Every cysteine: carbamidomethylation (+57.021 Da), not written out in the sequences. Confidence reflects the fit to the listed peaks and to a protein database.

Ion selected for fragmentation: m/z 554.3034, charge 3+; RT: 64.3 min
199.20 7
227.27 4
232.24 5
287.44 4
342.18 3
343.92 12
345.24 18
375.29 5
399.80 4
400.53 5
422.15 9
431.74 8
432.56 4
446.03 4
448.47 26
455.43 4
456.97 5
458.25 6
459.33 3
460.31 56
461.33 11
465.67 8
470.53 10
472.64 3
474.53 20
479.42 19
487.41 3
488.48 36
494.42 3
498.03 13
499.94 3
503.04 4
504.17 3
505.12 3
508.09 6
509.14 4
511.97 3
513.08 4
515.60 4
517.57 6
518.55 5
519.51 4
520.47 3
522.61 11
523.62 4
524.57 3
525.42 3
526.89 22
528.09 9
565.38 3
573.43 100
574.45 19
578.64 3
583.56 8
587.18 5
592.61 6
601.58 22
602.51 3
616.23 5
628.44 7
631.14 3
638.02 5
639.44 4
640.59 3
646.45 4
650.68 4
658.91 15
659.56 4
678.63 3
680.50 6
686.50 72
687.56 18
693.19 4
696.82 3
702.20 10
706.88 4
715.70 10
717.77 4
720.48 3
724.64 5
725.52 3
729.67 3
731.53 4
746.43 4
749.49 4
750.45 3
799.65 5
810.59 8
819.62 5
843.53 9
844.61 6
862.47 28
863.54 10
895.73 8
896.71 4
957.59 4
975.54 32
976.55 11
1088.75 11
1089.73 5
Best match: MDKGTTDLILIDLGR (0.99)
Chemical formula: C71H125N19O24S | Matched intensity: 55% | Precursor neutral mass: 1659.888 Da | Order not fixed by the main ion series: M1-L8, G14-R15
Ions assigned: 232.24 -> y2 | 343.92 -> y6++ | 345.24 -> y3 | 431.74 -> b8++ | 460.31 -> y4 | 461.33 -> y4 M+1 | 479.42 -> b9-H2O++ | 488.48 -> b9++ | 573.43 -> y5 | 574.45 -> y5 M+1 | 601.58 -> b11++ | 658.91 -> b12++ | 686.50 -> y6 | 687.56 -> y6 M+1 | 715.70 -> b13++ | 799.65 -> y7 | 862.47 -> b8 | 863.54 -> b8 M+1 | 975.54 -> b9 | 976.55 -> b9 M+1 | 1088.75 -> b10 | 1089.73 -> b10 M+1

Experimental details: The protease here was trypsin. Fragments were measured at unit resolution, so match them within 0.5 m/z.